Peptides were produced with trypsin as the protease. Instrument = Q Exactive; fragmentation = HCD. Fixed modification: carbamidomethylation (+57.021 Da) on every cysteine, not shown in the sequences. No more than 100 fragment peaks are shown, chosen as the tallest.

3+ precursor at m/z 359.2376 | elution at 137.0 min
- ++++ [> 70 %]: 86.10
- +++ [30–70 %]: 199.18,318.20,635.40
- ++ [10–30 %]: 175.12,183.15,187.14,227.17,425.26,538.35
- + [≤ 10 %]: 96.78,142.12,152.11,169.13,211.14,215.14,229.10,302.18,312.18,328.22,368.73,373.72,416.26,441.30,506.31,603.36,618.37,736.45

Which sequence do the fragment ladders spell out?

Precursor at m/z 359.2376 and 3+, hence neutral mass 1074.691 Da.

y series, C-terminal residue first, counted from water plus a proton (19.018):
y1 175.12: +156.10 = R
y2 312.18: +137.06 = H
y3 425.26: +113.08 = L/I
y4 538.35: +113.09 = L/I
y5 635.40: +97.05 = P
y6 736.45: +101.05 = T
Going from the last y ion to the whole peptide (MH+): 339.25 = residues left unassigned

Reading the b ions from the N-terminus, with a proton (1.007) as the start:
b2 227.17: +226.16 = possibly L/I + L/I
b4 441.30: +214.13 = tentatively L/I + T, order unknown

From b 227.17, y 736.45 and the neutral mass: 113.09 = L/I

Reading, N- to C-terminus: (226.16 Da)LTPLLHR (unresolved stretches are given as masses). L is written for L/I.

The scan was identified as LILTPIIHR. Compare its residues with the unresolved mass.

226.16 Da is LI, whose residues add up to 226.168.
Total: 1074.691 Da calculated, 1074.691 Da from the precursor.

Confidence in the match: 99%
Assigned peaks: 86.10 = imm L/I, 175.12 = y1, 183.15 = internal-PI-28, 187.14 = internal-LT-28, 199.18 = a2, 211.14 = internal-PI, 215.14 = internal-LT, 227.17 = b2, 312.18 = y2, 318.20 = y5(2+), 328.22 = internal-ILT, 368.73 = y6(2+), 416.26 = y7-18(2+), 425.26 = y3, 441.30 = b4, 538.35 = y4, 618.37 = y5-17, 635.40 = y5, 736.45 = y6